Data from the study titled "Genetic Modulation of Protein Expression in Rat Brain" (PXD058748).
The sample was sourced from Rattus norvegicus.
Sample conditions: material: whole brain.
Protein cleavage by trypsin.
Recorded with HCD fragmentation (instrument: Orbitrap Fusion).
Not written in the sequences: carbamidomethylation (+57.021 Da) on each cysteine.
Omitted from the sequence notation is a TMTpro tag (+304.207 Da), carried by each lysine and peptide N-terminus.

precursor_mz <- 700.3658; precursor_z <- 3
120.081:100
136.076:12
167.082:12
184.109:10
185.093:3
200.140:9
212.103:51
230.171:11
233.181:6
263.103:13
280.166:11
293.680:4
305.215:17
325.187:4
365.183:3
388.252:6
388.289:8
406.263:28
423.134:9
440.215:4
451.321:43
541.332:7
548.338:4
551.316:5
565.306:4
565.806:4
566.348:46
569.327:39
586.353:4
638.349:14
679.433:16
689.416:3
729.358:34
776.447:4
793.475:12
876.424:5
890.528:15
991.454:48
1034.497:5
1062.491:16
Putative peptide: TYCFDAFPNIDK - confident
Mods: only the fixed ones | Molecular formula: C84[13C]14H145N17[15N]4O27S | Calculated monoisotopic mass: 2098.0691 Da | Precursor error: +3.1 ppm | Backbone bonds with an ion: 11 of 11 | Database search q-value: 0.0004
Peak assignments:
m/z 451.321: y1
m/z 566.348: y2
m/z 679.433: y3
m/z 793.475: y4
m/z 890.528: y5
m/z 406.263: b1
m/z 569.327: b2
m/z 729.358: b3
m/z 876.424: b4
m/z 991.454: b5
m/z 1062.491: b6
m/z 548.338: y2-H2O
m/z 776.447: y4-NH3
m/z 551.316: b2-H2O
m/z 541.332: a2
m/z 1034.497: a6
m/z 184.109: PN-CO internal
m/z 212.103: PN internal
m/z 263.103: FD internal
m/z 325.187: PNI internal
m/z 423.134: CFD internal
m/z 440.215: PNID internal
m/z 120.081: F immonium
m/z 136.076: Y immonium
m/z 305.215: tag ion